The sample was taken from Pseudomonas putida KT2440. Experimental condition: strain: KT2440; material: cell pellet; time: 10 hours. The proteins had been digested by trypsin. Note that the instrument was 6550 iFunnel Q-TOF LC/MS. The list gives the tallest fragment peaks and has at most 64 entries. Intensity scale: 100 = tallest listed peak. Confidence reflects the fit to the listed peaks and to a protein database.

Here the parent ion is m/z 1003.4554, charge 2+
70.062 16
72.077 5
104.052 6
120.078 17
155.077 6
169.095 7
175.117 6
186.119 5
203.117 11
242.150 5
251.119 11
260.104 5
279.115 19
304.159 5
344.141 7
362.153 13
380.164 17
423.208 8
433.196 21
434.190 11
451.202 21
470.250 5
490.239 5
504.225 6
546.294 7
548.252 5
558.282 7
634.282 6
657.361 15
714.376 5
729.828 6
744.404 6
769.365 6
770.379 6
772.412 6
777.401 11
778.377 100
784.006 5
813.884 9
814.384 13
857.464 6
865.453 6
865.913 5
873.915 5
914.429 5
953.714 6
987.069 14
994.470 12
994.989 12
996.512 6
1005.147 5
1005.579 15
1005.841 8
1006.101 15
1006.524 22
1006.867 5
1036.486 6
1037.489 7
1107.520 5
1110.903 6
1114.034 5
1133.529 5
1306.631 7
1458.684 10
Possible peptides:
1. FMTAPPQTYYEMLEER	90%
PTMs: none
Error: +0.1 ppm
Explained intensity: 32%
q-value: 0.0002
Order not shown by the fragments: F1-M2, P6-Y9, Y10-M12
Peaks accounted for:
104.052,imm M
120.078,imm F
175.117,y1
251.119,a2
279.115,b2
304.159,y2
362.153,b3-H2O
380.164,b3
423.208,a4
433.196,y3
451.202,b4
546.294,y4
548.252,b5
729.828,y11²⁺
769.365,y12-H2O²⁺
813.884,y13²⁺
814.384,y13²⁺ iso1
1037.489,b9
1458.684,y11